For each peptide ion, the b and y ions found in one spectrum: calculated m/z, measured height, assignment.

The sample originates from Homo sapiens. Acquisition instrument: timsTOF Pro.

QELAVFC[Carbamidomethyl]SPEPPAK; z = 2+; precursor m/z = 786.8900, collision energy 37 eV
258.108 593 b2
371.193 484 b3
412.255 525 y4
442.230 999 b4
541.298 775 y5
638.351 359 y6
725.383 827 y7
848.397 349 b7
885.413 739 y8
935.429 390 b8
1032.482 463 y9
1131.550 343 y10
1161.525 291 b10
1202.587 47 y11
1315.672 375 y12

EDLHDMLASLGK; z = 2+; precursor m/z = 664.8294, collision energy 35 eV
245.077 453 b2
317.218 675 y3
404.250 999 y4
495.220 345 b4
588.372 391 y6
610.247 350 b5
719.412 402 y7
741.287 623 b6
834.439 283 y8
854.371 540 b7
925.408 397 b8
971.498 304 y9
1012.440 134 b9
1125.525 469 b10

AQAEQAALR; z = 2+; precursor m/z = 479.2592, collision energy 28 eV
271.140 211 b3
288.203 263 y2
359.240 75 y3
400.183 114 b4
430.277 308 y4
528.241 169 b5
558.336 295 y5
599.278 149 b6
687.378 556 y6
758.416 999 y7
783.400 218 b8
886.474 142 y8

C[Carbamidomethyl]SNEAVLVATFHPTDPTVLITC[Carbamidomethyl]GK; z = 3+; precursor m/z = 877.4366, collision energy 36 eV
362.113 411 b3
465.213 323 y4
491.155 543 b4
562.193 700 b5
578.297 255 y5
661.261 622 b6
691.381 578 y6
719.872 705 y13^2
774.345 176 b7
793.406 392 y14^2
821.880 764 b15^2
843.930 558 y15^2
873.413 323 b8
879.448 999 y16^2
891.497 304 y8
928.982 543 y17^2
970.465 436 b18^2
985.524 358 y18^2
1027.007 49 b19^2
1035.059 333 y19^2
1070.577 362 y20^2
1083.549 470 b20^2
1135.099 264 y21^2
1192.120 416 y22^2
1192.567 426 b11
1204.624 318 y11
1235.636 328 y23^2
1301.677 284 y12

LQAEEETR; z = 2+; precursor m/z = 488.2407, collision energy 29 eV
405.209 999 y3
442.230 447 b4
534.252 670 y4
663.294 223 y5
734.332 611 y6
862.390 381 y7

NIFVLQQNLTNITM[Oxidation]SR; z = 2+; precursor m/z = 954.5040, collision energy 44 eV
228.134 413 b2
262.151 999 y2
375.203 87 b3
409.186 813 y3
474.271 593 b4
510.234 873 y4
587.355 559 b5
623.318 313 y5
715.414 586 b6
737.361 413 y6
838.409 493 y7
843.472 606 b7
951.493 573 y8
957.515 519 b8
1065.536 579 y9
1070.599 306 b9
1193.594 859 y10
1321.653 619 y11
1398.774 133 b12
1434.737 153 y12
1533.805 280 y13

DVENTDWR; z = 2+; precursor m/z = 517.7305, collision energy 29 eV
215.103 137 b2
361.198 221 y2
476.225 122 y3
577.273 135 y4
691.316 201 y5
820.358 999 y6

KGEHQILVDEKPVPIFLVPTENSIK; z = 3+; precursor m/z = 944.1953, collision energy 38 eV
452.225 301 b4
575.299 730 b10^2
639.346 999 b11^2
693.368 423 b6
788.415 243 y7
806.452 423 b7
887.483 403 y8
905.520 563 b8
906.019 967 y16^2
972.551 544 b17^2
1020.547 160 b9
1022.086 384 b18^2
1149.590 525 b10
1357.773 493 y12

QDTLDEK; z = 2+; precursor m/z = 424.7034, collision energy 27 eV
244.093 479 b2
276.155 608 y2
345.140 538 b3
391.182 999 y3
458.225 386 b4
504.266 579 y4
605.314 461 y5
720.341 345 y6

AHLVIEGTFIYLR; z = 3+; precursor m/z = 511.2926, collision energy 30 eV
209.103 543 b2
322.187 716 b3
332.195 317 b6^2
421.256 442 b4
435.248 312 y7^2
451.266 663 y3
534.340 864 b5
564.350 596 y4
663.382 355 b6
711.419 999 y5
720.404 471 b7
812.466 240 y6
821.452 91 b8
869.488 447 y7

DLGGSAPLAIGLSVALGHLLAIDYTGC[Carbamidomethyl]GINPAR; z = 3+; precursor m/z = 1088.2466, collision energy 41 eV
430.193 545 b5
457.252 808 y4
501.230 772 b6
612.277 818 y11^2
627.357 509 y6
711.367 554 b8
787.388 836 y7
844.409 518 y8
895.488 681 b10
952.510 599 b11
1108.520 409 y10
1184.626 536 y23^2
1276.686 999 y25^2
1381.755 972 y27^2

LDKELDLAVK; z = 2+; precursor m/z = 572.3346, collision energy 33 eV
430.302 509 y4
486.256 999 b4
545.329 710 y5
599.340 402 b5
658.413 628 y6
714.367 685 b6
787.456 421 y7
827.451 547 b7
898.488 540 b8
915.551 232 y8
1030.578 396 y9

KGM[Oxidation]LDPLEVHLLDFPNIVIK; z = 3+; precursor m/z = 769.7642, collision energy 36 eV
561.270 480 b5
568.792 841 b10^2
654.887 368 y11^2
681.876 940 b12^2
683.445 375 y6
739.390 690 b13^2
771.407 651 b7
812.924 559 b14^2
830.513 579 y7
900.450 355 b8
918.472 526 b16^2
945.540 131 y8
975.014 999 b17^2
999.518 322 b9
1024.548 375 b18^2
1058.625 296 y9
1081.090 631 b19^2
1090.095 440 y19^2
1171.708 315 y10